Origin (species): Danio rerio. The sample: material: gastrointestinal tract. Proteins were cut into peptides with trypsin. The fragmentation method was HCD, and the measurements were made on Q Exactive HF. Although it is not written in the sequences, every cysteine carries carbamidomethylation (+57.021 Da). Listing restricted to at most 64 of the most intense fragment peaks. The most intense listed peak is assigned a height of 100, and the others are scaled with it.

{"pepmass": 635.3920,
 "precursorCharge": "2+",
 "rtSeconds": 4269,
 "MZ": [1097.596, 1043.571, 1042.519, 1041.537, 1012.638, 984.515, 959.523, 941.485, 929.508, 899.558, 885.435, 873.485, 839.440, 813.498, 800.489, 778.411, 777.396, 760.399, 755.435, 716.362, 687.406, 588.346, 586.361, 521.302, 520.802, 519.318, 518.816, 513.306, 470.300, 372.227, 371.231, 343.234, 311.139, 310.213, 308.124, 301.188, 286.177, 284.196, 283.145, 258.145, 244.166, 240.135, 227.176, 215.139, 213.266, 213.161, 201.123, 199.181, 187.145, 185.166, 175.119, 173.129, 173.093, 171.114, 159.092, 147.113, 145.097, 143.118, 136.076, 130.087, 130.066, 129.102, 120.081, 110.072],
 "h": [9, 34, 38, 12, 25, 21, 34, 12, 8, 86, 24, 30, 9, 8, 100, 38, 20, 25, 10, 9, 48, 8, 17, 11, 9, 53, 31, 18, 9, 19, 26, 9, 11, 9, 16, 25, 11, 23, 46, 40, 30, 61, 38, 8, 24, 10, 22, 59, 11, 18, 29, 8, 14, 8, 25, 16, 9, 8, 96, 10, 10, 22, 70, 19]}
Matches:
1) GSLLVLTTLAGPK (confident)
Theoretical neutral mass: 1268.7704 Da; Intensity explained: 34%; Cleavages seen: 9 of 12; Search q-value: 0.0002; From protein: chitin synthase (chs1, E7F1A0); Residues: 62-74; Protein's organism: Danio rerio; Observed mass: 1268.769 Da
Identified fragments:
147.113,y1 +K
244.166,y2 +P
301.188,y3 +G
372.227,y4 +A
586.361,y6 +TL
687.406,y7 +T
800.489,y8 +L
899.558,y9 +V
1012.638,y10 +L
258.145,b3 +GSL
371.231,b4 +L
470.300,b5 +V
129.102,y1-H2O
130.087,y1-NH3
240.135,b3-H2O
343.234,a4
286.177,internal TLA